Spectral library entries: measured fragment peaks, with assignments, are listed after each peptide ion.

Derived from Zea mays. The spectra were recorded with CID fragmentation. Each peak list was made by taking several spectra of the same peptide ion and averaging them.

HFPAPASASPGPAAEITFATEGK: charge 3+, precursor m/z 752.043
moz=285.1291 | int=76 | label=b2
moz=381.1841 | int=89 | label=b8-H2O²⁺
moz=433.7048 | int=75 | label=b9²⁺
moz=434.2123 | int=102
moz=453.2180 | int=118 | label=b4
moz=505.2528 | int=78 | label=y5
moz=510.7406 | int=67 | label=b11²⁺
moz=523.2439 | int=80 | label=int(PGPAAE)
moz=583.2817 | int=52
moz=594.7841 | int=92 | label=b13²⁺
moz=617.8099 | int=280 | label=y12²⁺
moz=621.3006 | int=118 | label=b6
moz=630.3026 | int=112 | label=b14²⁺
moz=652.3216 | int=116 | label=y6
moz=690.3250 | int=110 | label=b7-H2O
moz=694.8456 | int=999
moz=708.3350 | int=121 | label=b7
moz=738.3618 | int=171 | label=y15²⁺
moz=746.0285 | int=69 | label=prec-H2O³⁺
moz=779.3724 | int=260 | label=b8
moz=838.4106 | int=49 | label=a9
moz=848.3929 | int=200 | label=b9-H2O
moz=866.4038 | int=842 | label=b9
moz=985.4859 | int=49 | label=y21²⁺
moz=995.4916 | int=180 | label=y9
moz=1020.4758 | int=205 | label=b11
moz=1066.5266 | int=132 | label=y10
moz=1137.5667 | int=54 | label=y11
moz=1234.6198 | int=77 | label=y12
moz=1291.6355 | int=69 | label=y13
moz=1388.6913 | int=83
Match confidence: 0.99